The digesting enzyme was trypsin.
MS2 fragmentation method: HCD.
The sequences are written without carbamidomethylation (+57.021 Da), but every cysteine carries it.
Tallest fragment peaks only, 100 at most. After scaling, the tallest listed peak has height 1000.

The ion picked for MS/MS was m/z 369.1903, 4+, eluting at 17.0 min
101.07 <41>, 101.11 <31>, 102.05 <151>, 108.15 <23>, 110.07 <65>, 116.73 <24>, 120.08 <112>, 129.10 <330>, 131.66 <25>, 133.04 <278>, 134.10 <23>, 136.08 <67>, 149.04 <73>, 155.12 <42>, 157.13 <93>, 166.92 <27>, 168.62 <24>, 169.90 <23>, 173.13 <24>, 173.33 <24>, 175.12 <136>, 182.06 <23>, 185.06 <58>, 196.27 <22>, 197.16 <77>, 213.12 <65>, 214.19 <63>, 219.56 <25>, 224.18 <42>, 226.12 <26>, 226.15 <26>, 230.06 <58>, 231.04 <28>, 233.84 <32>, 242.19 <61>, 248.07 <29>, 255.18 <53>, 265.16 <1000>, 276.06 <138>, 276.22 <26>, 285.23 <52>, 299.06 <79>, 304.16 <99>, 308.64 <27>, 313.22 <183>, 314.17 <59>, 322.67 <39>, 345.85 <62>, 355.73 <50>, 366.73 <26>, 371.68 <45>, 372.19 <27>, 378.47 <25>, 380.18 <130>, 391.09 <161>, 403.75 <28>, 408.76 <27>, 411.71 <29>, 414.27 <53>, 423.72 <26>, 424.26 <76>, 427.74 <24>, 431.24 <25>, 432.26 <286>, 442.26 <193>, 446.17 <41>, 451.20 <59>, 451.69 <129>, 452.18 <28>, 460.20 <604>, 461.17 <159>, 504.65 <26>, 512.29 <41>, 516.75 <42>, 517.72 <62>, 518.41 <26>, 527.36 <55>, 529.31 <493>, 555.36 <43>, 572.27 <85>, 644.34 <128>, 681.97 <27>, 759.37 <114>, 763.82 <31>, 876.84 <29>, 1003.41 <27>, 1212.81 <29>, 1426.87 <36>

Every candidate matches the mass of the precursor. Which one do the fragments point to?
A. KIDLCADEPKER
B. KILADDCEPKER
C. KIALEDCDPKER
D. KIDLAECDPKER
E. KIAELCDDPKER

Chosen: E (KIAELCDDPKER).

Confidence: 0.99
Peak annotations: 265.16: y_4^2+ | 460.20: y_7^2+ | 529.31: y_4 | 432.26: y_3 | 133.04: Imm-C(cam) | 442.26: b_4 | 313.22: b_3 | 391.09: internal-CDD | 102.05: Imm-E | 276.06: internal-CD | 175.12: y_1 | 380.18: y_6^2+ | 451.69: y_7-NH3^2+ | 644.34: y_5 | 759.37: y_6 | 304.16: y_2 | 424.26: b_4-H2O | 213.12: b_4-NH3^2+ | 214.19: a_2 | 242.19: b_2 | 314.17: internal-IAE | 451.20: y_7-H2O^2+ | 414.27: a_4 | 285.23: a_3 | 371.68: y_6-NH3^2+ | 555.36: b_5 | 224.18: b_2-H2O | 516.75: y_8^2+ | 512.29: y_4-NH3 | 322.67: y_5^2+ | 101.11: a_1 | 248.07: internal-CD-CO | 226.15: internal-PK